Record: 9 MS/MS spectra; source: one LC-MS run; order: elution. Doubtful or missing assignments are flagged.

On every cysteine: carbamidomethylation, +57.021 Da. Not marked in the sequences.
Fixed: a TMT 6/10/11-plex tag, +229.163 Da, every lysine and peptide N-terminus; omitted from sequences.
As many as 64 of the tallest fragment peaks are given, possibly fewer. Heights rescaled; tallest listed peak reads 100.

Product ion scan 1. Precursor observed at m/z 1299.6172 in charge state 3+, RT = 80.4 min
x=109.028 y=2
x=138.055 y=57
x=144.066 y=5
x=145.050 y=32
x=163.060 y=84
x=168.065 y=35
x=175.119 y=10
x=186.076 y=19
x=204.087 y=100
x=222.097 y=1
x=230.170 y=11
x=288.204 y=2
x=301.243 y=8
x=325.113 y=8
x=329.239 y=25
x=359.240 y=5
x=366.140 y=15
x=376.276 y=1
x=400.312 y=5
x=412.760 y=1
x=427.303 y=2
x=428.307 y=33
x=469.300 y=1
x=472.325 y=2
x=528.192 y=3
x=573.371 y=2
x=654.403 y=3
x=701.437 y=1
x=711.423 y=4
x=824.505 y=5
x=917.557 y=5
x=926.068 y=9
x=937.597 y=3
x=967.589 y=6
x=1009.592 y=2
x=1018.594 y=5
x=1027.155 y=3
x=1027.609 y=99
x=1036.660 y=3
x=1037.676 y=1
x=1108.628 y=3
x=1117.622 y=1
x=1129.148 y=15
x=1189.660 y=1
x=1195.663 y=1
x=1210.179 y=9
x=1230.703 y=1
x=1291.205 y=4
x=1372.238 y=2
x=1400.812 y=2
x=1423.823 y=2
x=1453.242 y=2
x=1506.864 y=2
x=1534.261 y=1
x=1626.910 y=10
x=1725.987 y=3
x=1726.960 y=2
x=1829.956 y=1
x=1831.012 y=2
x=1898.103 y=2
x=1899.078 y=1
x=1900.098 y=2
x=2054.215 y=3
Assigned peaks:
- 175.12: y1 +R
- 288.20: y2 +I
- 359.24: y3 +A
- 472.33: y4 +L
- 573.37: y5 +T
- 701.44: y6 +Q
- 1423.82: y13
- 329.24: b1 +V
- 428.31: b2 +V
- 654.40: b4 +PE
- 711.42: b5 +G
- 824.51: b6 +I
- 937.60: b7 +L
- 1036.66: b8 +V
- 301.24: a1
- 400.31: a2
- 138.06: HexNAc fragment oxonium
- 144.07: HexNAc fragment oxonium
- 168.07: HexNAc-2H2O oxonium
- 186.08: HexNAc-H2O oxonium
- 204.09: HexNAc oxonium
- 366.14: HexHexNAc oxonium
- 528.19: Hex2HexNAc oxonium
- 926.07: Y0^2
- 1129.15: Y2^2
- 1210.18: Y3^2
- 1291.21: Y4^2
- 1372.24: Y5^2
- 2054.22: Y1
- 230.17: cleaved tag
Ranking:
1. VVPEGILVNQTLAIR with an N-glycan of about 2044 Da, composition not settled, taking the precursor as the M+2 isotope peak (90%)

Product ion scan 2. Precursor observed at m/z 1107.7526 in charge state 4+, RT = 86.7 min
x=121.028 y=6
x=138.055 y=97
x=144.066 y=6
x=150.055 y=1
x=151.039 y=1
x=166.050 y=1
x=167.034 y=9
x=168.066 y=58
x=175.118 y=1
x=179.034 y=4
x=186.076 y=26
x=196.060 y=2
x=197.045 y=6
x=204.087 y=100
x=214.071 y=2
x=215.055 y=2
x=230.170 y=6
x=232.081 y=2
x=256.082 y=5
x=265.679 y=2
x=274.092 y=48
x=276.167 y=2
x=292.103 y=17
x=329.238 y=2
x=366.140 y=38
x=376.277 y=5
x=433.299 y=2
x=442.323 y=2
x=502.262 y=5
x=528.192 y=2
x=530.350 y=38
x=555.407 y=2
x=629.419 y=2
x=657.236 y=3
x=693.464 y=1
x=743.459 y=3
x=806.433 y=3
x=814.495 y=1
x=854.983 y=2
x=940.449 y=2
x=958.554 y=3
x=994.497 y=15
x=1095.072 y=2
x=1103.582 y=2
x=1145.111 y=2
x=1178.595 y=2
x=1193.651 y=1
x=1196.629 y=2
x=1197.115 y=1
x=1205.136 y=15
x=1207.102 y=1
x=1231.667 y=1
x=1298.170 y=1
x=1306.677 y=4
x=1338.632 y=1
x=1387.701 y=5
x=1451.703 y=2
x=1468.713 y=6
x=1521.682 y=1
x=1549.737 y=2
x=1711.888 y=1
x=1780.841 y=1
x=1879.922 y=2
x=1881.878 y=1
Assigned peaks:
- 376.28: y1 +K
- 433.30: y2 +G
- 530.35: y3 +P
- 265.68: y3^2
- 629.42: y4 +V
- 743.46: y5 +N
- 814.50: y6 +A
- 958.55: y8 +GS
- 1231.67: y10 +CI
- 138.06: HexNAc fragment oxonium
- 144.07: HexNAc fragment oxonium
- 168.07: HexNAc-2H2O oxonium
- 186.08: HexNAc-H2O oxonium
- 204.09: HexNAc oxonium
- 274.09: NeuAc-H2O oxonium
- 292.10: NeuAc oxonium
- 366.14: HexHexNAc oxonium
- 528.19: Hex2HexNAc oxonium
- 657.24: HexHexNAcNeuAc oxonium
- 1103.58: Y0^2
- 1205.14: Y1^2
- 1306.68: Y2^2
- 1387.70: Y3^2
- 1468.71: Y4^2
- 1549.74: Y5^2
- 230.17: cleaved tag
Ranking:
1. NSSLCALCIGSANVPGK plus an N-glycan near 2222 Da; its composition is open (90%)

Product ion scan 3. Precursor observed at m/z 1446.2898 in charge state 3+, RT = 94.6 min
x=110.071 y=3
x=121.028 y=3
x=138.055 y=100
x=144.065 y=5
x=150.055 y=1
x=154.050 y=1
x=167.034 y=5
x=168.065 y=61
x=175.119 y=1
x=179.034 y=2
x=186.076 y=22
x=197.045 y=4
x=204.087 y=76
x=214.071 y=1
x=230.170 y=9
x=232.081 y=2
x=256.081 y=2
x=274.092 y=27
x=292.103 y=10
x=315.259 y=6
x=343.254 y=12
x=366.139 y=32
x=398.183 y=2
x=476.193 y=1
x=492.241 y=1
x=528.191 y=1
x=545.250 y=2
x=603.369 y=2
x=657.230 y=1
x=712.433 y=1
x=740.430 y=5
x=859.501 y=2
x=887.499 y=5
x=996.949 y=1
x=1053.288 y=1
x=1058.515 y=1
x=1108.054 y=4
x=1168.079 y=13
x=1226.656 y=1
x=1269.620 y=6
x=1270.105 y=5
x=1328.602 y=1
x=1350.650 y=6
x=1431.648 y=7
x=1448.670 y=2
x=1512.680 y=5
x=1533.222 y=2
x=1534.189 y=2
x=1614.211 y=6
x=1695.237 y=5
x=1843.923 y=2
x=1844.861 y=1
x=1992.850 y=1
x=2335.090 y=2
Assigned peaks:
- 175.12: y1 +R
- 343.25: b1 +I
- 603.37: b3 +PY
- 740.43: b4 +H
- 887.50: b5 +F
- 1843.92: b13
- 1512.68: y12-NH3
- 315.26: a1
- 712.43: a4
- 859.50: a5
- 138.06: HexNAc fragment oxonium
- 144.07: HexNAc fragment oxonium
- 168.07: HexNAc-2H2O oxonium
- 186.08: HexNAc-H2O oxonium
- 204.09: HexNAc oxonium
- 274.09: NeuAc-H2O oxonium
- 292.10: NeuAc oxonium
- 366.14: HexHexNAc oxonium
- 528.19: Hex2HexNAc oxonium
- 657.23: HexHexNAcNeuAc oxonium
- 1168.08: Y1^2
- 1269.62: Y2^2
- 1350.65: Y3^2
- 398.18: PYH internal
- 545.25: PYHF internal
- 110.07: imm. H
- 230.17: cleaved tag
Ranking:
1. IPYHFPIEFPEEDN(HexNAc4Hex5NeuAc2)R (90%)
Chemical formula: C181[13C]4H279N28[15N]O89 | Theoretical neutral mass: 4335.8302 Da | Backbone bonds with an ion: 6 of 14 | Taxon: Canis lupus

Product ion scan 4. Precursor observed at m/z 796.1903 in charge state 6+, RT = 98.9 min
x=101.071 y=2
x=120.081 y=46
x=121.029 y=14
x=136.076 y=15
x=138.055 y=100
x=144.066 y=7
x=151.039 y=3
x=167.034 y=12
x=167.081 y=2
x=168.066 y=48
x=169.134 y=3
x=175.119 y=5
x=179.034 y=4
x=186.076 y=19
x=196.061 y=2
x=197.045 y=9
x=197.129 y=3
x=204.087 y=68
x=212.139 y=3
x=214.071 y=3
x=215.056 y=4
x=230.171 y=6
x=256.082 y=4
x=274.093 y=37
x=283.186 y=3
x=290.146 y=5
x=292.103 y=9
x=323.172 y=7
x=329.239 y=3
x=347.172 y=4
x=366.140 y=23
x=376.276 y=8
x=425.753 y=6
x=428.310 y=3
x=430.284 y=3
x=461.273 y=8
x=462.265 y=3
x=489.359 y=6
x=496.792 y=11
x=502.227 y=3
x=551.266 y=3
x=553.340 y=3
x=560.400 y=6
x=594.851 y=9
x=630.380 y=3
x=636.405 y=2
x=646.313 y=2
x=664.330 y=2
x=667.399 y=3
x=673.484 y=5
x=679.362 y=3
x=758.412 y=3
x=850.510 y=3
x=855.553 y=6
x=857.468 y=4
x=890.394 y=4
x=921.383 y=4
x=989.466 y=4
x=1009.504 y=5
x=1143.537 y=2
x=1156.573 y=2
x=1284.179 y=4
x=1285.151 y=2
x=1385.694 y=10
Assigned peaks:
- 175.12: y1 +R
- 1143.54: y10
- 329.24: b1 +V
- 428.31: b2 +V
- 283.19: b3^2 +H
- 636.41: b4 +A
- 850.51: b6 +VD
- 425.75: b6^2
- 461.27: b7^2 +A
- 496.79: b8^2 +A
- 553.34: b9^2 +L
- 594.85: b10-H2O^2
- 630.38: b11-H2O^2
- 138.06: HexNAc fragment oxonium
- 144.07: HexNAc fragment oxonium
- 168.07: HexNAc-2H2O oxonium
- 186.08: HexNAc-H2O oxonium
- 204.09: HexNAc oxonium
- 274.09: NeuAc-H2O oxonium
- 292.10: NeuAc oxonium
- 366.14: HexHexNAc oxonium
- 1284.18: Y0^2
- 1385.69: Y1^2
- 101.07: imm. Q
- 120.08: imm. F
- 136.08: imm. Y
- 230.17: cleaved tag
Ranking:
1. VVHAVDAALTAFNAQSN(HexNAc4Hex5NeuAc2)GSYFR (90%)
Chemical formula: C196[13C]4H312N37[15N]O95 | Theoretical neutral mass: 4771.0856 Da | Backbone bonds with an ion: 10 of 21 | Taxon: Canis lupus

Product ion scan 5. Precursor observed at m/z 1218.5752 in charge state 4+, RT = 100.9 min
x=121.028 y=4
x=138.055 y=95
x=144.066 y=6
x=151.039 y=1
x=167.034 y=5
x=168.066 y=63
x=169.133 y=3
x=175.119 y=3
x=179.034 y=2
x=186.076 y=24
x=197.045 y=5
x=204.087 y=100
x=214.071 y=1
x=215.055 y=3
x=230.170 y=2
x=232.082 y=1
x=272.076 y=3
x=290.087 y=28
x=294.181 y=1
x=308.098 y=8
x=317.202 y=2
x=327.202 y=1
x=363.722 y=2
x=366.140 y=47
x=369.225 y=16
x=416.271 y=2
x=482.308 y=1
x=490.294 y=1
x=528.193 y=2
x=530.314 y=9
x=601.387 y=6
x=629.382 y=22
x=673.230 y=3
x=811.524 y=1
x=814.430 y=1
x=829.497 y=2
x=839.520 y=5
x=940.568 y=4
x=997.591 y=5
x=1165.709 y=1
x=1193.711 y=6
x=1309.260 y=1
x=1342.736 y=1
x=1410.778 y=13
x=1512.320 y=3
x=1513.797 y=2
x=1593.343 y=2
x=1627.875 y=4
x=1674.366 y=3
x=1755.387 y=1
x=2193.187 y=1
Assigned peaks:
- 175.12: y1 +R
- 369.23: y3 +PP
- 482.31: y4 +I
- 829.50: y7 +TVF
- 317.20: b1 +S
- 416.27: b2 +V
- 530.31: b3 +N
- 629.38: b4 +V
- 839.52: b6 +PI
- 940.57: b7 +T
- 997.59: b8 +G
- 1193.71: b10 +PV
- 601.39: a4
- 811.52: a6
- 1165.71: a10
- 138.06: HexNAc fragment oxonium
- 144.07: HexNAc fragment oxonium
- 168.07: HexNAc-2H2O oxonium
- 186.08: HexNAc-H2O oxonium
- 204.09: HexNAc oxonium
- 290.09: NeuGc-H2O oxonium
- 308.10: NeuGc oxonium
- 366.14: HexHexNAc oxonium
- 528.19: Hex2HexNAc oxonium
- 1309.26: Y0^2
- 1410.78: Y1^2
- 1512.32: Y2^2
- 1593.34: Y3^2
- 294.18: PVP internal
- 230.17: cleaved tag
Ranking:
1. SVNVPITGPVPTSPN(HexNAc4Hex7NeuGc1)VTVFIPPR (90%)
Chemical formula: C203[13C]4H337N34[15N]O97 | Theoretical neutral mass: 4870.2618 Da | Backbone bonds with an ion: 12 of 22

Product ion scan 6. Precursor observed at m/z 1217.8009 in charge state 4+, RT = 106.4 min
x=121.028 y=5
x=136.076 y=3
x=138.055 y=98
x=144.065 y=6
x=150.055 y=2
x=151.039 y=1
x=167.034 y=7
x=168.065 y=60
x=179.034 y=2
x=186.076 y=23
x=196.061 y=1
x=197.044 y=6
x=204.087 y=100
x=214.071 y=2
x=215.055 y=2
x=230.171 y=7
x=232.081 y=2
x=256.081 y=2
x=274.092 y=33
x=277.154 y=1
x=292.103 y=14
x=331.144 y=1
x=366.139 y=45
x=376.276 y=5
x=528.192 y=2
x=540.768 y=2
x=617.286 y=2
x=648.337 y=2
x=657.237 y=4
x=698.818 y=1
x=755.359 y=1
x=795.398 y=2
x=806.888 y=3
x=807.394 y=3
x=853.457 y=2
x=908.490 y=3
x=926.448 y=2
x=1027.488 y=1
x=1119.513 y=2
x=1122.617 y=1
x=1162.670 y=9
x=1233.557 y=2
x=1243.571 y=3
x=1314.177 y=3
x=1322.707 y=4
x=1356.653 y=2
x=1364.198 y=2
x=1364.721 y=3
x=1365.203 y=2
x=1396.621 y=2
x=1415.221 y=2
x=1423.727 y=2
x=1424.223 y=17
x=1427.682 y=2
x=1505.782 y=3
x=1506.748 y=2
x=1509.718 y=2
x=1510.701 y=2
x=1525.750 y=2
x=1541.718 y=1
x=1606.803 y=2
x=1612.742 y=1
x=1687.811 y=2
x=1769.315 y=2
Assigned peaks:
- 376.28: y1 +K
- 648.34: b4
- 795.40: b5 +F
- 926.45: b6 +M
- 1027.49: b7 +T
- 1243.57: b9 +SE
- 1356.65: b10 +L
- 1427.68: b11 +A
- 1541.72: b12 +N
- 1612.74: b13 +A
- 138.06: HexNAc fragment oxonium
- 144.07: HexNAc fragment oxonium
- 168.07: HexNAc-2H2O oxonium
- 186.08: HexNAc-H2O oxonium
- 204.09: HexNAc oxonium
- 366.14: HexHexNAc oxonium
- 528.19: Hex2HexNAc oxonium
- 1322.71: Y0^2
- 1424.22: Y1^2
- 1525.75: Y2^2
- 1606.80: Y3^2
- 1687.81: Y4^2
- 230.17: cleaved tag
Ranking:
1. TESTFMTSELANALTISQNK, glycosylated (about 2223 Da of glycan, composition uncertain), taking the precursor as the M+1 isotope peak (90%)

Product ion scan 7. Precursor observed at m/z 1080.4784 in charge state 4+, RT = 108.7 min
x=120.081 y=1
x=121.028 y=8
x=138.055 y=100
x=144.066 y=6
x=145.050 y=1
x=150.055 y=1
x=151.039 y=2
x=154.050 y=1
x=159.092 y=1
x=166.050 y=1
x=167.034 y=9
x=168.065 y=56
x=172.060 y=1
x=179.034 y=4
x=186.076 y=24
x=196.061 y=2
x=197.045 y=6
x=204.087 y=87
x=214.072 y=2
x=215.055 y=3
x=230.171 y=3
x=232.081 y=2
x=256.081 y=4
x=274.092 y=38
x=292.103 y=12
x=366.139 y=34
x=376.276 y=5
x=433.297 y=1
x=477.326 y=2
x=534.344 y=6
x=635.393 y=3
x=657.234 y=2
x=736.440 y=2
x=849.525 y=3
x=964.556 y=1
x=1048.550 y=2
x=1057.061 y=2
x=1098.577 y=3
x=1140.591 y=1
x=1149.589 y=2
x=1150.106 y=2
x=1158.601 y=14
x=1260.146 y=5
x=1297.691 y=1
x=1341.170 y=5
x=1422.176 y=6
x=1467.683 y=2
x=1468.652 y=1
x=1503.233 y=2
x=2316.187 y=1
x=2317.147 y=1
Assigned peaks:
- 376.28: y1 +K
- 477.33: y2 +T
- 534.34: y3 +G
- 635.39: y4 +T
- 736.44: y5 +T
- 849.53: y6 +L
- 964.56: y7 +D
- 1297.69: y9 +FW
- 138.06: HexNAc fragment oxonium
- 144.07: HexNAc fragment oxonium
- 168.07: HexNAc-2H2O oxonium
- 186.08: HexNAc-H2O oxonium
- 204.09: HexNAc oxonium
- 274.09: NeuAc-H2O oxonium
- 292.10: NeuAc oxonium
- 366.14: HexHexNAc oxonium
- 657.23: HexHexNAcNeuAc oxonium
- 1057.06: Y0^2
- 1158.60: Y1^2
- 1260.15: Y2^2
- 1341.17: Y3^2
- 1422.18: Y4^2
- 1503.23: Y5^2
- 2316.19: Y1
- 120.08: imm. F
- 159.09: imm. W
- 230.17: cleaved tag
Ranking:
1. GN(HexNAc4Hex5NeuAc2)QTWFWDLTTGTK via the M+1 peak (90%)
Chemical formula: C176[13C]8H283N27[15N]2O88 | Theoretical neutral mass: 4316.8770 Da | Backbone bonds with an ion: 8 of 13

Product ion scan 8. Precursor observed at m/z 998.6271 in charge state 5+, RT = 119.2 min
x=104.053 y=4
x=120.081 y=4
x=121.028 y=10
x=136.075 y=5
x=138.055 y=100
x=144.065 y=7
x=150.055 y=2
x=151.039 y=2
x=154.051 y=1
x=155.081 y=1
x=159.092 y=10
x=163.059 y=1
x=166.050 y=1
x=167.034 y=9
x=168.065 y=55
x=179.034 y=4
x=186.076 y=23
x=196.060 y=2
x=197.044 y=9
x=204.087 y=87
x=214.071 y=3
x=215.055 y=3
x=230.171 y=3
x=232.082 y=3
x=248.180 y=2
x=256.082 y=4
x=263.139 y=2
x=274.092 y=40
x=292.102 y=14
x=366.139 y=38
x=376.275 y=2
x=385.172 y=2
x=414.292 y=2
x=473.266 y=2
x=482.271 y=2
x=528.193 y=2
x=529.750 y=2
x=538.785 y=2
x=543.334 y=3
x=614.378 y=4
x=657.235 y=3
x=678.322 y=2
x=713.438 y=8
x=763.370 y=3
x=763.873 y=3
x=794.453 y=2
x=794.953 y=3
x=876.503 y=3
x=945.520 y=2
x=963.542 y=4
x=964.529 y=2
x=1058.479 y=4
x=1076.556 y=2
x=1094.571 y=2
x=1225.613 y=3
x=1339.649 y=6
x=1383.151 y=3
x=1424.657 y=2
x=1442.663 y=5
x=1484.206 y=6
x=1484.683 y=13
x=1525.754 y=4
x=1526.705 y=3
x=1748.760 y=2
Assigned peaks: no assignments
Ranking: unassigned

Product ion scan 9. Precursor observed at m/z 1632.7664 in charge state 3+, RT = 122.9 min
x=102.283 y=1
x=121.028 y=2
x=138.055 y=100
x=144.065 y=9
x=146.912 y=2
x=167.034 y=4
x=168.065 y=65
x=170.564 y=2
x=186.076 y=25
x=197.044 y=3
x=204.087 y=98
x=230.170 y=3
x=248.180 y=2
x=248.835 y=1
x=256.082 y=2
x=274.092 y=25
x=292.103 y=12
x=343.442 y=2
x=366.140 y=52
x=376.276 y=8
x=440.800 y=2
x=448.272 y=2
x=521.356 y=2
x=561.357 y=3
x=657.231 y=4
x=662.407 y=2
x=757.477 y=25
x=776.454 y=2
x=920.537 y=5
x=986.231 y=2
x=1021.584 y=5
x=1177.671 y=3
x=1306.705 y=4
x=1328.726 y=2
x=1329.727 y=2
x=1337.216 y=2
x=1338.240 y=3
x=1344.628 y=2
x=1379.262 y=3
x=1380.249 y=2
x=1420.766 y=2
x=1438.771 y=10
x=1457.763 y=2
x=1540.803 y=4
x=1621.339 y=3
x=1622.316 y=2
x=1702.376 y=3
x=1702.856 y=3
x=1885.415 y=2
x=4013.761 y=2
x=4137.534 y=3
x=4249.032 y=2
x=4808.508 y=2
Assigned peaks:
- 376.28: y1 +K
- 757.48: y5
- 920.54: y6 +Y
- 1021.58: y7 +T
- 1177.67: y9 +GV
- 1306.71: y10 +E
- 448.27: b2 +AF
- 561.36: b3 +I
- 662.41: b4 +T
- 776.45: b5 +N
- 138.06: HexNAc fragment oxonium
- 144.07: HexNAc fragment oxonium
- 168.07: HexNAc-2H2O oxonium
- 186.08: HexNAc-H2O oxonium
- 204.09: HexNAc oxonium
- 366.14: HexHexNAc oxonium
- 1337.22: Y0^2
- 1438.77: Y1^2
- 1621.34: Y3^2
- 1702.38: Y4^2
- 230.17: cleaved tag
Ranking:
1. AFITNFSMIIEGVTYPGNIK plus an N-glycan near 2223 Da; its composition is open (90%)

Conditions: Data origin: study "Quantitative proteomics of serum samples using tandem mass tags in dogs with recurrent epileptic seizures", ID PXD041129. The specimen is from Canis lupus. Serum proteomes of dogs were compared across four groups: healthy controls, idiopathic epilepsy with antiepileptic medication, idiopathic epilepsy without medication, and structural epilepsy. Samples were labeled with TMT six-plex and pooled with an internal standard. Experimental condition: material: serum. Peptides were produced with trypsin as the protease. These spectra were measured on Q Exactive.